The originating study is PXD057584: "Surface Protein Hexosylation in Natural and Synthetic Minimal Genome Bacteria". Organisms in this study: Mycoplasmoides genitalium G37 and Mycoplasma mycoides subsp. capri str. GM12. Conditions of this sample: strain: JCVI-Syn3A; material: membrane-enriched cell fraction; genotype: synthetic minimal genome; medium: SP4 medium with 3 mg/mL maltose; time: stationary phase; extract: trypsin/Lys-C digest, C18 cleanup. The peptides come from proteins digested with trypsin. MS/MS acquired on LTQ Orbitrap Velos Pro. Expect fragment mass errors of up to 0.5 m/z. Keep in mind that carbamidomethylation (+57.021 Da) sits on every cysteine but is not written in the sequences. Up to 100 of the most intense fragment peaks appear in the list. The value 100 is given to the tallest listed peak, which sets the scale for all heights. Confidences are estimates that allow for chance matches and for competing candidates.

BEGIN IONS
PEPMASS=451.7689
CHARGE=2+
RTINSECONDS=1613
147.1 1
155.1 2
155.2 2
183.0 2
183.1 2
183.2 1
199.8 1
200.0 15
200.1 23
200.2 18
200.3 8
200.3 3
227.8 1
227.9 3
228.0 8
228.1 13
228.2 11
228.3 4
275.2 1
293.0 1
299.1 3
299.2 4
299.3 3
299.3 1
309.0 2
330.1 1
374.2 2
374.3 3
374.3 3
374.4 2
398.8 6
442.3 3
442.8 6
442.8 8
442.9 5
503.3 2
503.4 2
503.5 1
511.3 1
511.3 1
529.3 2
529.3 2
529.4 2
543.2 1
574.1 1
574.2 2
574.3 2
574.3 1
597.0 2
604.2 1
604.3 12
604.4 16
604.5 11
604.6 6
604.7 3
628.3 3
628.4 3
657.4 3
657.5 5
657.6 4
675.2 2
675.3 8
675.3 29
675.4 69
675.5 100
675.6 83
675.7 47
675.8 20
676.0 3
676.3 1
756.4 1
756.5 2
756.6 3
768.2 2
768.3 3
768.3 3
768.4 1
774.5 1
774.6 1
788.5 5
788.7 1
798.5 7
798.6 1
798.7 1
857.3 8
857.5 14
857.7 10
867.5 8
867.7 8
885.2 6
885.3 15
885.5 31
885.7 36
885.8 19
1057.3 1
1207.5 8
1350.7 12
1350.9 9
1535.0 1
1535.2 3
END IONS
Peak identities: 200.1 is a(2)+, 228.1 is b(2)+, 299.2 is b(3)+, 374.3 is y(3)+, 442.8 is parent-H2O++, 529.3 is b(5)+, 604.4 is y(5)+, 628.4 is b(6)+, 657.5 is y(6)-H2O+, 675.5 is y(6)+, 756.6 is b(7)+, 788.5 is y(7)+
Suggested sequence: NIATEVKK (0.90)
Theoretical neutral mass: 901.5233 Da; Share of listed intensity explained: 22%; Cleavages seen: 6 of 7; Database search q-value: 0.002; Protein: L-lactate dehydrogenase (ldh, P62054); Precursor neutral mass: 901.523 Da; Order not fixed by the main ion series: T4-E5